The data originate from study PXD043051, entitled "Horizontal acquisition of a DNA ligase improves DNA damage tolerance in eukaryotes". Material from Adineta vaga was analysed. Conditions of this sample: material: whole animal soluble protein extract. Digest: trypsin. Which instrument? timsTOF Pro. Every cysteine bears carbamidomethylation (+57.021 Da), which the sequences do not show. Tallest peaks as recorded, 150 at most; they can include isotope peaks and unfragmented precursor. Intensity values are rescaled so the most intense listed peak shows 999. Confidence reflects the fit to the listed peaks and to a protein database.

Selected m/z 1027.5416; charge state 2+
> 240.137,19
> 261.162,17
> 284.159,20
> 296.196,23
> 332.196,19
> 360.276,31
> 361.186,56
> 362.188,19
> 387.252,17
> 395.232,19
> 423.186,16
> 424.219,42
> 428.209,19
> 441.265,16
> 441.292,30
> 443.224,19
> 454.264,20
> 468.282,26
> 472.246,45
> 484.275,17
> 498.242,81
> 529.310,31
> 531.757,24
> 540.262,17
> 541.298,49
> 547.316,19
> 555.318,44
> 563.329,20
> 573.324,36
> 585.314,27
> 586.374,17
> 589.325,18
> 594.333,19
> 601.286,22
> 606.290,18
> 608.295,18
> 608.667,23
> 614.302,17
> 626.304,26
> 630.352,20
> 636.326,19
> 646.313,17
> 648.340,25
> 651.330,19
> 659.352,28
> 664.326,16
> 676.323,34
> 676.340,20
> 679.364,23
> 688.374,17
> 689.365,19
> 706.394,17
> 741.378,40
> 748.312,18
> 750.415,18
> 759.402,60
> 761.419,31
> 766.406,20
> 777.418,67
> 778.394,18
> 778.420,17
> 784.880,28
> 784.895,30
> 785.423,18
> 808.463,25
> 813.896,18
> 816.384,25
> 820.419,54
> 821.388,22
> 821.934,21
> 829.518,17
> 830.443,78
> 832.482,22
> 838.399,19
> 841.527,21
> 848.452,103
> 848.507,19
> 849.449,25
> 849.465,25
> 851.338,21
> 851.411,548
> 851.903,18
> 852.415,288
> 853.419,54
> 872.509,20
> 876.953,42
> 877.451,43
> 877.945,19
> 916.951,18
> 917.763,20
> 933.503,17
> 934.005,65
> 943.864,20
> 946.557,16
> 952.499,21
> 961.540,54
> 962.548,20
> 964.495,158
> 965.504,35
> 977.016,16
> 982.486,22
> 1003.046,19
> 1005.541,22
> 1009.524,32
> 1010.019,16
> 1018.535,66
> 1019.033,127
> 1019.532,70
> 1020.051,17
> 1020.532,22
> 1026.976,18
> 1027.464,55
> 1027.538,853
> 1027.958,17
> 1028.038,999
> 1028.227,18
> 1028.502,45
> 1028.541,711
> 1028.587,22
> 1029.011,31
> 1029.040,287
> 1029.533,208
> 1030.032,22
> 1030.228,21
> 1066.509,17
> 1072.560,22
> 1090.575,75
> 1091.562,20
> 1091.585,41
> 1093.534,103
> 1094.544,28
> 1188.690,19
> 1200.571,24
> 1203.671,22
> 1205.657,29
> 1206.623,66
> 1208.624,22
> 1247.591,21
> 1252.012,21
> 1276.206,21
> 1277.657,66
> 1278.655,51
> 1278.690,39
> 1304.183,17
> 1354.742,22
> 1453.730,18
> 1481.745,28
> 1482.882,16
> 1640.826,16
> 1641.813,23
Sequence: TSLLASGFALELPQQHADR (prob. 99%)
Molecular formula: C90H144N26O29
Precursor mass error: +4.6 ppm
Explained intensity: 70%
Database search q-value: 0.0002
Observed mass: 2053.069 Da
Specificity: one end was not made by the enzyme
Fragment matches:
284.16: b3-H2O+
332.20: int(FAL)
361.19: y3+
362.19: y3+ isotope
468.28: b5-H2O+
498.24: y4+
555.32: b6-H2O+
573.32: b6+
608.30: y5-H2O+
626.30: y5+
630.35: b7+
741.38: y13++
759.40: b8-H2O+
777.42: b8+
778.42: b8+ isotope
784.90: y14++
820.42: y15++
830.44: b9-H2O+
848.45: b9+
849.45: b9+ isotope
851.41: y7+
852.42: y7+ isotope
853.42: y7+ 2nd isotope
876.95: y16++
877.45: y16++ isotope
877.95: y16++ 2nd isotope
933.50: y17++
961.54: b10+
962.55: b10+ isotope
964.50: y8+
965.50: y8+ isotope
977.02: y18++
1018.54: p-H2O++
1019.03: p-NH3++
1019.53: p-NH3++ isotope
1027.54: p++
1028.04: p++ isotope
1028.54: p++ 2nd isotope
1029.04: p++ 3rd isotope
1072.56: b11-H2O+
1090.58: b11+
1091.59: b11+ isotope
1093.53: y9+
1094.54: y9+ isotope
1203.67: b12+
1206.62: y10+
1277.66: y11+
1278.66: y11+ isotope
1481.75: y13+